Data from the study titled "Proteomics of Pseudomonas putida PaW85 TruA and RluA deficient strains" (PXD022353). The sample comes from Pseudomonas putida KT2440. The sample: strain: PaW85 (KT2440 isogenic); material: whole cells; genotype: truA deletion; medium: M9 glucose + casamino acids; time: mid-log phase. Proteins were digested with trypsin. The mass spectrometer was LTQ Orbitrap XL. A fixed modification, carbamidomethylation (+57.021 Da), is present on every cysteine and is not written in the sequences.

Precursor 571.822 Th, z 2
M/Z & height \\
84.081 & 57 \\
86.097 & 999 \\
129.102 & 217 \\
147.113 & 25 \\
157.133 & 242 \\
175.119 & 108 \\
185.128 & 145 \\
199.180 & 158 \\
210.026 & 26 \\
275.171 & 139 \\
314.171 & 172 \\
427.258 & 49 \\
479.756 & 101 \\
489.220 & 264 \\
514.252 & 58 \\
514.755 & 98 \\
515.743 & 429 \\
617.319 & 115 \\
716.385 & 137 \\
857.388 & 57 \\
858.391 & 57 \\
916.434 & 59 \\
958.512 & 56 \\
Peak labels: 84.081 K-NH3 immonium, 86.097 L/I immonium, 157.133 a2, 175.119 y1, 185.128 b2, 314.171 b3, 427.258 b4, 479.756 y8^2, 489.220 y4, 617.319 y5, 716.385 y6, 958.512 y8
Best candidate: AIELVKPGCR
Estimated probability: 85%
Could also be: AIEIVKPGCR - 10%
Explained intensity: 65%
Bond coverage: 6 of 9
Stretches of unproven order: A1-I2, P7-C9